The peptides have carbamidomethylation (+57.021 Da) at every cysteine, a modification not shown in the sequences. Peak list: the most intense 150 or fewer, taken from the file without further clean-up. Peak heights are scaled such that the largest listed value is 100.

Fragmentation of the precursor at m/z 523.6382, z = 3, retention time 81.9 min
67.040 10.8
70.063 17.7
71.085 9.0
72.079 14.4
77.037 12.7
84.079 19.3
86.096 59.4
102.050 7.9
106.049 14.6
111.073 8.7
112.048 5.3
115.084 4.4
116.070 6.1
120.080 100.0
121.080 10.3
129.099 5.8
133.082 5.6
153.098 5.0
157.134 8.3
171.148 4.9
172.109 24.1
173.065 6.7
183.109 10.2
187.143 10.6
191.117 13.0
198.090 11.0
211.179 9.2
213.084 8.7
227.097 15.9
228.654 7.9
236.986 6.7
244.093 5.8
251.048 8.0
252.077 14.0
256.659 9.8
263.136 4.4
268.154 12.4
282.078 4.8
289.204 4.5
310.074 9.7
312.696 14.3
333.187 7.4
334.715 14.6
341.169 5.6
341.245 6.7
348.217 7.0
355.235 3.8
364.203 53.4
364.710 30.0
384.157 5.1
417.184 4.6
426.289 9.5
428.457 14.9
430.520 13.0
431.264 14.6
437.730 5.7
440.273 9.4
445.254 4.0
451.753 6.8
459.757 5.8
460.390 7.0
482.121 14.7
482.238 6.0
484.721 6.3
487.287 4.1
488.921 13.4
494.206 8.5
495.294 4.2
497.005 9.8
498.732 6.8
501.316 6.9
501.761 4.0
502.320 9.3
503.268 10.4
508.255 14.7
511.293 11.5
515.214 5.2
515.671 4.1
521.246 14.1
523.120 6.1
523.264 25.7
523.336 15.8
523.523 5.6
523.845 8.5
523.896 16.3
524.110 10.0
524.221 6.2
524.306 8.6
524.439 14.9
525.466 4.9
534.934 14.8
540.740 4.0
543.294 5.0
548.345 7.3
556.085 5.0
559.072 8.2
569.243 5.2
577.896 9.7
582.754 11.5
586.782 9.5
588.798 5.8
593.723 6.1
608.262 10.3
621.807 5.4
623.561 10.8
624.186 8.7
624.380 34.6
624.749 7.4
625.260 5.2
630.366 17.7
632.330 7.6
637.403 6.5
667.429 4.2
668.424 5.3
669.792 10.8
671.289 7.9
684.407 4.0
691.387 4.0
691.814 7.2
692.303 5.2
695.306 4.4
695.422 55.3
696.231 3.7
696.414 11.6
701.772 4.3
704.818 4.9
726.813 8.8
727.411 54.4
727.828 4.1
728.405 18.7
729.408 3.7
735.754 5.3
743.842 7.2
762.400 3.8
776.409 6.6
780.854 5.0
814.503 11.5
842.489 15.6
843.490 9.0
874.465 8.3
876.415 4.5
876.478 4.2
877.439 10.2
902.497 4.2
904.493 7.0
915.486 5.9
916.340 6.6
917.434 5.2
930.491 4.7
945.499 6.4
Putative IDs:
- RSPIGLAFPEVNLR	0.90
Modified residues: none; Theoretical neutral mass: 1567.8835 Da; Share of listed intensity explained: 31%; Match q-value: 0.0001; Protein match: DUF2071 domain-containing protein (HFX_0955, I3R364); Residues: 56-69; Taxon: Haloferax mediterranei
Assigned peaks: 501.32: y4 | 630.37: y5 | 727.41: y6 | 364.20: y6 2+ | 874.47: y7 | 945.50: y8 | 511.29: b5 | 624.38: b6 | 312.70: b6 2+ | 695.42: b7 | 348.22: b7 2+ | 842.49: b8 | 667.43: a7 | 355.24: int(IGLA) | 70.06: immonium P | 72.08: immonium V | 86.10: immonium L/I | 120.08: immonium F | 843.49: b8 iso1

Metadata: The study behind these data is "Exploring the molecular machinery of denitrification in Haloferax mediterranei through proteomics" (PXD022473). The analysed material came from Haloferax mediterranei ATCC 33500. Conditions of this sample: strain: R-4 (ATCC 33500); material: membrane fraction (detergent micelles); genotype: wild type; treatment: anaerobic with 50 mM nitrate (denitrifying); time: 6 days anaerobic incubation; medium: 20% salt water with 0.5% yeast extract; extract: Triton X-100 solubilised membrane proteins; method: reversed-phase peptide LC, positive ESI QTOF, Auto MS/MS. The digesting enzyme was trypsin. Acquired with CID fragmentation.